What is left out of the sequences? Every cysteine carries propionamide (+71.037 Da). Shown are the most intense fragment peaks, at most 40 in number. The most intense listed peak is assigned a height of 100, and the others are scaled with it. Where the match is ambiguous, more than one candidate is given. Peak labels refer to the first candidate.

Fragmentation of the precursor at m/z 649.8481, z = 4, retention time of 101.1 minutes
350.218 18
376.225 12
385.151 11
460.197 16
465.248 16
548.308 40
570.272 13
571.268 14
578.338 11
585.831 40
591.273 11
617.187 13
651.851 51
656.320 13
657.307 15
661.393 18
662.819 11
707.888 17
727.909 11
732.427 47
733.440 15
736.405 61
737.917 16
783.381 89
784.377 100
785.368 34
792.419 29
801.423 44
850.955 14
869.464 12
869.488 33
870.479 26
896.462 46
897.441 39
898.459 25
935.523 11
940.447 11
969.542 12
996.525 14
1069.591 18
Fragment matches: 376.225 y3; 548.308 y5; 661.393 y6; 732.427 y7; 869.488 y8; 1069.591 y10; 585.831 y11 2+; 707.888 y13 2+; 736.405 y14 2+; 935.523 y18 2+; 350.218 b3; 465.248 b4; 783.381 b7; 896.462 b8; 792.419 y15-NH3 2+; 784.377 b7 M+1
Peptide candidates:
#1 VIHDNFGIVEGLMTTVHAITATQK at M+1 (0.65)
#2 VIHDN[+0.9840]FGIVEGLMTTVHAITATQK (0.10)
Neutral mass: 2595.363 Da (M+1 peak)

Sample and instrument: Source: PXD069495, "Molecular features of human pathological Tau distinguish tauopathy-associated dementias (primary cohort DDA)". The sample is from Homo sapiens. Conditions of this sample: material: cerebral cortex; clinical group: Alzheimer disease; extract: sarkosyl-insoluble fraction. Protein cleavage by trypsin. These spectra were measured on timsTOF Pro.